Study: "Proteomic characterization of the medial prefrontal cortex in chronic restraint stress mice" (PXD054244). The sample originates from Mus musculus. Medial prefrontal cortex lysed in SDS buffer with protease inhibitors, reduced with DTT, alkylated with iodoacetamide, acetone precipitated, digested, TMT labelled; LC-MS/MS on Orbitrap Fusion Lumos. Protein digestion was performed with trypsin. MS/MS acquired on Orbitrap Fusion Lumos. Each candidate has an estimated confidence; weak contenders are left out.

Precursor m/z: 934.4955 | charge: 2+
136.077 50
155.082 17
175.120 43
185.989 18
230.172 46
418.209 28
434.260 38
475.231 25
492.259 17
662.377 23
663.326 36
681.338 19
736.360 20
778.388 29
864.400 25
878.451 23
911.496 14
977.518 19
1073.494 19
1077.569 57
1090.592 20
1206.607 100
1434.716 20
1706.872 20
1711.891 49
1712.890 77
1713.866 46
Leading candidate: (+304.21)-ELDESVLGQTGPYR, very high
Share of listed intensity explained: 57% | Neutral mass: 1866.976 Da
What each peak is: 136.077 imm. Y, 155.082 internal-GP, 175.120 y_1, 418.209 y_3-NH3, 434.260 b_1, 475.231 y_4-NH3, 492.259 y_4, 662.377 b_3, 778.388 y_7, 878.451 b_5, 977.518 b_6, 1077.569 y_10, 1090.592 b_7, 1206.607 y_11, 1434.716 y_13